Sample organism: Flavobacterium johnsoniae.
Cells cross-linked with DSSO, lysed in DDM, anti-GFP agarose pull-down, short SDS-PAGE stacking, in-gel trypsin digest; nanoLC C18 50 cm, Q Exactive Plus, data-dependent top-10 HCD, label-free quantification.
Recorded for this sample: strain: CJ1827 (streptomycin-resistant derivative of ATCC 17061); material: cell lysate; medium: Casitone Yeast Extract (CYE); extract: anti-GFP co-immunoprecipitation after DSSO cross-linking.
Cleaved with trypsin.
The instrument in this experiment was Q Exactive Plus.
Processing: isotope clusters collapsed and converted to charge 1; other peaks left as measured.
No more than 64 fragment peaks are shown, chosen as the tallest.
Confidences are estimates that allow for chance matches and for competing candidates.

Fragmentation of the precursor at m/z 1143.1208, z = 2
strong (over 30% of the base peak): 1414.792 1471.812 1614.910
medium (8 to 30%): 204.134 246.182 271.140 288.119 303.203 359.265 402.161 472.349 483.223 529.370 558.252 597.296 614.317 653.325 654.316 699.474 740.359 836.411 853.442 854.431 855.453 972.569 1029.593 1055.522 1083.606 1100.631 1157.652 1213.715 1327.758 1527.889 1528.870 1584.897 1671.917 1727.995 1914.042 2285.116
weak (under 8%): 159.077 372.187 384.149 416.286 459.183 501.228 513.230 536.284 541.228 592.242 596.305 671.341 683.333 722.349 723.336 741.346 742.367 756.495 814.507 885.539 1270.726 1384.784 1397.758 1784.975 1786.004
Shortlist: {"VGNTE[+57.0215]LSISNLQSADQVLLVK": 0.90}
Modified residues: carbamidomethylation on E5
Molecular formula: C98H169N27O35
Precursor error: -0.2 ppm
Cleavages seen: 16 of 20
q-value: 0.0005
Neutral mass: 2284.227 Da
Residues whose order the peaks leave open: V1-N3, Q16-V17, V20-K21
Peak annotations: 1414.792 y13, 1614.910 y15, 972.569 y9, 1327.758 y12, 1100.631 y10, 472.349 y4, 1213.715 y11, 1727.995 y16, 699.474 y6, 359.265 y3, 1083.606 y10-NH3, 1527.889 y14, 654.316 b6-NH3, 740.359 b7-H2O, 271.140 b3, 402.161 internal-NTE[+57.0215], 246.182 y2, 558.252 b5, 1914.042 y17, 853.442 b8-H2O, 653.325 b6-H2O, 854.431 b8-NH3, 288.119 internal-TE[+57.0215], 885.539 y8, 1397.758 y13-NH3, 459.183 internal-GNTE[+57.0215], 741.346 b7-NH3, 814.507 y7, 159.077 internal-SA, 671.341 b6, 372.187 b4, 384.149 internal-NTE[+57.0215]-H2O, 541.228 b5-NH3